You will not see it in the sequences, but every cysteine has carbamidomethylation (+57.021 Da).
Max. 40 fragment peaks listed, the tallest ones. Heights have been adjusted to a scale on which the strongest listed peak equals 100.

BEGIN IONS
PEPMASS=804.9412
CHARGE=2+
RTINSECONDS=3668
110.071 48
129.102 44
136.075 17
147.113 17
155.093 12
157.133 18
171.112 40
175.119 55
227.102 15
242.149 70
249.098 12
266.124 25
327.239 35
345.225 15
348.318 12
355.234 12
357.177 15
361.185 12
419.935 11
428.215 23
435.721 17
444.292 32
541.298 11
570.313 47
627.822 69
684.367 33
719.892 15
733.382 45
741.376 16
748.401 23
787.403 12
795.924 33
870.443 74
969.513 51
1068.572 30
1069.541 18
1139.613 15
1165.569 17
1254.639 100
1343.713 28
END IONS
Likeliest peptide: IGAIN(+0.98)AVVHSSDVAVR
Probability: 0.99
Modified residues: deamidation on N5
Chemical formula: C69H117N21O23
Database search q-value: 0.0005
Order not shown by the fragments: S10-D12, A14-V15
Fragment ions: imm(H) (110.071); b2 (171.112); y1 (175.119); b3 (242.149); a4 (327.239); y3 (345.225); b4 (355.234); GAIN(+0.98) internal (357.177); y8++ (435.721); y4 (444.292); b6 (541.298); y11++ (570.313); y12++ (627.822); y13++ (684.367); y14++ (719.892); y7 (733.382); y15++ (748.401); precursor-H2O++ (795.924); y8 (870.443); y9 (969.513); y10 (1068.572); y11 (1139.613); b12 (1165.569); y12 (1254.639)

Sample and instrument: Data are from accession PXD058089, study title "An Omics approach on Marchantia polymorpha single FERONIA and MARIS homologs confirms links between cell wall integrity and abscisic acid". The sample under study is from Marchantia polymorpha. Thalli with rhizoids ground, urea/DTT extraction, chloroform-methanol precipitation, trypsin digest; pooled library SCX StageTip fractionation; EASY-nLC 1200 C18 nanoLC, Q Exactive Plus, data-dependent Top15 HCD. Recorded for this sample: run type: fraction series; material: thallus with rhizoids; pooled conditions: Tak-1, Tak-2, Mpfer-1, Mpmri-1; extract: strong cation exchange fractionation; fraction: SCX fraction 8. Digestion protease: trypsin. Instrument = Q Exactive Plus; fragmentation = HCD.